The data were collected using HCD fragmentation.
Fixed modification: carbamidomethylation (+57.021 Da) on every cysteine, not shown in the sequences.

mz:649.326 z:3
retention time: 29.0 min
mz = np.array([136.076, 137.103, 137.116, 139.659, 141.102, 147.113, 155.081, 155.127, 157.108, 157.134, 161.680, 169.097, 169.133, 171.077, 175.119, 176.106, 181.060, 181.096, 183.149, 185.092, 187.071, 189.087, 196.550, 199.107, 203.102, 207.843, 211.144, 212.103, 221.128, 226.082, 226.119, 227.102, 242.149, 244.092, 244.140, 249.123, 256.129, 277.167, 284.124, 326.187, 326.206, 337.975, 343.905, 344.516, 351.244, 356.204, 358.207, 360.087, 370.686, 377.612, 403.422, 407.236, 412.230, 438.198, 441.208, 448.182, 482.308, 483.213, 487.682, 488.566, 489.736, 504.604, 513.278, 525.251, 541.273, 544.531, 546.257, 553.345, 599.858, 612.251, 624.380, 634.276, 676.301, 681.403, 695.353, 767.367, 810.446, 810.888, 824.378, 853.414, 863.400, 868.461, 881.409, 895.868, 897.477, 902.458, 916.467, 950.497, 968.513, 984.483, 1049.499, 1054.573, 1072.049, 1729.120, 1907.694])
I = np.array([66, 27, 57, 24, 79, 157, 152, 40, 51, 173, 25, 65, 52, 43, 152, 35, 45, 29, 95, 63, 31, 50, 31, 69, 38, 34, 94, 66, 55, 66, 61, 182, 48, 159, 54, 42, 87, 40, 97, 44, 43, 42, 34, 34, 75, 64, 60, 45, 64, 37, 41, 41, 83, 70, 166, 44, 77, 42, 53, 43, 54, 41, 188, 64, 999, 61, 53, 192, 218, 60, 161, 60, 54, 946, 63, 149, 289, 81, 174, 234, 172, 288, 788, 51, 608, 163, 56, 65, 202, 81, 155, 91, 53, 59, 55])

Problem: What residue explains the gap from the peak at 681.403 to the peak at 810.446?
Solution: The gap comes to 129.043. The residue that fits is glutamate (E), residue mass 129.043.

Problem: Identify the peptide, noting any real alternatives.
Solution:
- RSPAEPEGGPASEGAARPLP (highly likely, 90%)

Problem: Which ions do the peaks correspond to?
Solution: {"141.102": "internal PA-28", "155.081": "internal GP", "169.097": "internal PA", "185.092": "internal SP", "187.071": "internal EG", "199.107": "internal EP-28", "211.144": "y2-18", "212.103": "internal GGP", "226.082": "internal EGG-18", "226.119": "internal GPA", "227.102": "internal EP", "244.092": "internal EGG", "244.140": "b2", "256.129": "internal SPA", "284.124": "internal PEG", "326.206": "y3", "356.204": "internal GAAR", "412.230": "b4", "438.198": "internal PEGGP", "441.208": "b9^2", "482.308": "y4", "489.736": "b10^2", "513.278": "a5", "525.251": "b11^2", "541.273": "b5", "553.345": "y5", "624.380": "y6", "681.403": "y7", "767.367": "b7", "810.446": "y8", "810.888": "b17^2", "853.414": "a9", "863.400": "b9-18", "881.409": "b9", "897.477": "y9", "950.497": "y10-18", "968.513": "y10", "1049.499": "b11"}

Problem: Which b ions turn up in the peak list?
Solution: b2, b4, b5, b7, b9, b10, b11 and b17.

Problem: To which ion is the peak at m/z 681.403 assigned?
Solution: Ion: y7. m/z: 681.403. Corresponds to the last 7 residues (GAARPLP), charge 1+.